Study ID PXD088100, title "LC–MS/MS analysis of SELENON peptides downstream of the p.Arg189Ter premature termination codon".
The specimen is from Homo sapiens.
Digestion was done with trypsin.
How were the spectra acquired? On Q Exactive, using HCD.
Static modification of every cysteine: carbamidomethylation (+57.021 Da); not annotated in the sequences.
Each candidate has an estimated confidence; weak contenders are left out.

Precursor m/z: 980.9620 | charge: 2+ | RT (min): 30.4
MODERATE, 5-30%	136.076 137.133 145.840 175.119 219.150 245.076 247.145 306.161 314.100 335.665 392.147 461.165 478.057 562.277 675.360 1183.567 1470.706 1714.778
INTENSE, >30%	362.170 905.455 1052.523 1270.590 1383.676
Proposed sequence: VFDESLSMFTELQQMR 0.99
PTMs: none | Calculated mass: 1959.9070 Da | Precursor error: +1.2 ppm | Matched intensity: 86% | Bonds covered: 12 of 15 | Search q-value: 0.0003 | Order taken from the database: V1-F2, T10-E11
Fragment ions:
y1+: 175.119
y2+: 306.161
y4+: 562.277
y5+: 675.360
y7+: 905.455
y8+: 1052.523
y9+: 1183.567
y10+: 1270.590
y11+: 1383.676
y12+: 1470.706
y14+: 1714.778
b2+: 247.145
b3+: 362.170
a2+: 219.150
DE internal: 245.076
FDE internal: 392.147